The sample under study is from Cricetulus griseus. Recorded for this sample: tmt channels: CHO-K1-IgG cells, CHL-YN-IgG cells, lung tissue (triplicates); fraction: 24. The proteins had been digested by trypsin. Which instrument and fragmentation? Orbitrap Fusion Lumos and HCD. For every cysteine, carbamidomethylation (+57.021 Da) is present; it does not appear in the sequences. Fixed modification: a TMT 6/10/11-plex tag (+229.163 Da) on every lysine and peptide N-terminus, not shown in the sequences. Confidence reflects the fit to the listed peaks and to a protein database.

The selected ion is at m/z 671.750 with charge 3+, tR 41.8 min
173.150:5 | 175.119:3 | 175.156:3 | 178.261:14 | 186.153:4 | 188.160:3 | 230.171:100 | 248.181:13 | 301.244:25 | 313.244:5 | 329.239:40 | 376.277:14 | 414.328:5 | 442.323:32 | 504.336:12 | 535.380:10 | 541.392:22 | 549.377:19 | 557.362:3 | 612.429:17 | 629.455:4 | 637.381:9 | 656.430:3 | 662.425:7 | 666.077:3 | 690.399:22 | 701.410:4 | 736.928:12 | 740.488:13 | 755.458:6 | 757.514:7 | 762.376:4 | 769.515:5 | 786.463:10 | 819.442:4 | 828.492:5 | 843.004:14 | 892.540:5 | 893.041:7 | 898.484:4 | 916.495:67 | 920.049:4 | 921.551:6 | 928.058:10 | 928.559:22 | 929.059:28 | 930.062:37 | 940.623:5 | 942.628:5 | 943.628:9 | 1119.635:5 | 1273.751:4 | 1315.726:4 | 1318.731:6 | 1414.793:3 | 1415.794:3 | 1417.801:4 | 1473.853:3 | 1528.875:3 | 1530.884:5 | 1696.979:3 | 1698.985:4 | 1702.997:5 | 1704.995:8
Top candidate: VIVAQKPEGEQK
Confidence in the match: 99%
PTMs: only the fixed ones
Chemical formula: C82[13C]12H160N19[15N]3O25
Explained intensity: 63%
Bonds covered: 10 of 11
Neutral mass: 2012.228 Da
Peaks accounted for:
  230.171 cleaved tag
  301.244 a1
  329.239 b1
  376.277 y1
  414.328 a2
  442.323 b2
  504.336 y2
  541.392 b3
  549.377 b6^2
  557.362 int AQK
  612.429 b4
  637.381 y7^2
  656.430 int VAQK
  662.425 b8^2
  666.077 precursor-NH3^3
  690.399 y4
  701.410 y8^2
  736.928 y9^2
  740.488 b5
  755.458 b10^2
  786.463 y10^2
  819.442 y5
  843.004 y11^2
  898.484 y6-H2O
  916.495 y6
  1273.751 y7